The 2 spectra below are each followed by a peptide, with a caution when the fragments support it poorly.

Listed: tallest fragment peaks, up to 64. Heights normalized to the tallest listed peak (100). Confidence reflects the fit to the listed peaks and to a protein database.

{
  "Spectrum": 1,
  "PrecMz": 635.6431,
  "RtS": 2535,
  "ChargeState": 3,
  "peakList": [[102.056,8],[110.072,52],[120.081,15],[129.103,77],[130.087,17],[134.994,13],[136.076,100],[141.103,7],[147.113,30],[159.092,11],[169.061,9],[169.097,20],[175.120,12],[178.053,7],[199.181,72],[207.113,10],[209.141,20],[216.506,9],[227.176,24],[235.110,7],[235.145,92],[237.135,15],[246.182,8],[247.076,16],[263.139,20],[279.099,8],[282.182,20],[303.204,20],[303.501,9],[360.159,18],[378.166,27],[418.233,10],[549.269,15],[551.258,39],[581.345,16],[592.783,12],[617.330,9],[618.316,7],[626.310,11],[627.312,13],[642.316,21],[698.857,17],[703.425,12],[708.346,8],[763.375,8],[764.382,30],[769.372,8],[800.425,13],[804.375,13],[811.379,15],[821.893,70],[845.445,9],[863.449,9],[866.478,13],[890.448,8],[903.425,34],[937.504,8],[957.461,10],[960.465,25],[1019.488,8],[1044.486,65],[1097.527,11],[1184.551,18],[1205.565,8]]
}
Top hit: VYDMIVSHGVEEQN(deam)GVK (98%)
Protein: PrkA family serine protein kinase (KB449_06955, A0ABT6TCZ9) | Location: 44-60
Interpreted peaks:
imm. E: 102.056
imm. H: 110.072
y1-H2O: 129.103
y1-NH3: 130.087
imm. Y: 136.076
y1: 147.113
a2: 235.145
y2: 246.182
int DM: 247.076
b2: 263.139
int YD: 279.099
y3: 303.204
b3-H2O: 360.159
b3: 378.166
y4: 418.233
y10 2+: 549.269
y11 2+: 592.783
y12 2+: 642.316
y13 2+: 698.857
y14 2+: 764.382
y7: 804.375
y15 2+: 821.893
y9: 960.465
y10: 1097.527
y11: 1184.551

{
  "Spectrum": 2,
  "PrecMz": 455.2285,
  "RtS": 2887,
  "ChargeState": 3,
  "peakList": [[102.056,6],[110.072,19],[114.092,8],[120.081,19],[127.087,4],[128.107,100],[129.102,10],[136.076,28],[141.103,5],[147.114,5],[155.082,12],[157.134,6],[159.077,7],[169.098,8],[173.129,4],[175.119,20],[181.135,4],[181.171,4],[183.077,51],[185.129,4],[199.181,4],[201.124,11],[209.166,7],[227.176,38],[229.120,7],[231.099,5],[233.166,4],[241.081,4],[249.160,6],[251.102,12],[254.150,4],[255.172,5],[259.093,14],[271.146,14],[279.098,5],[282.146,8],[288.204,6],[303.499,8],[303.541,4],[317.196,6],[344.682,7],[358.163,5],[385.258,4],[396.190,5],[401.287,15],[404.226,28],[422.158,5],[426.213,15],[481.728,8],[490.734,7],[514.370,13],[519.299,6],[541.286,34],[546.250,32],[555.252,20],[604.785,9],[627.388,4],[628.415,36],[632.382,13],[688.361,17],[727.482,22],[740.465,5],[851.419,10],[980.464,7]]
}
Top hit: (ac)-LVEEYFHSAAR (75%)
Interpreted peaks:
imm. E: 102.056
imm. H: 110.072
imm. F: 120.081
a1: 128.107
imm. Y: 136.076
int SA: 159.077
y1: 175.119
int VE-CO: 201.124
a2: 227.176
int VE: 229.120
int EE-CO: 231.099
int EE-H2O: 241.081
b2: 255.172
int EE: 259.093
y5 2+: 271.146
y3: 317.196
y6 2+: 344.682
int VEE: 358.163
y4: 404.226
int EEY: 422.158
y7 2+: 426.213
y8-H2O 2+: 481.728
y8 2+: 490.734
y5: 541.286
y9-H2O 2+: 546.250
y9 2+: 555.252
y10 2+: 604.785
y6: 688.361
y7: 851.419
y8: 980.464

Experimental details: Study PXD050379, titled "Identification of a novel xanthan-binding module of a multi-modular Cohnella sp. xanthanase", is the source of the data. Organism(s): Cohnella sp. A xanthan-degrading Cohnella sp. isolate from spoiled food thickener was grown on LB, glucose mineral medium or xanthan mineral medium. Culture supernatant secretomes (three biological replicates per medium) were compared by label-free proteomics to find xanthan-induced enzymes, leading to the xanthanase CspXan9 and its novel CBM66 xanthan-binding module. The peptides result from digestion with trypsin. Measured on Q Exactive HF (HCD).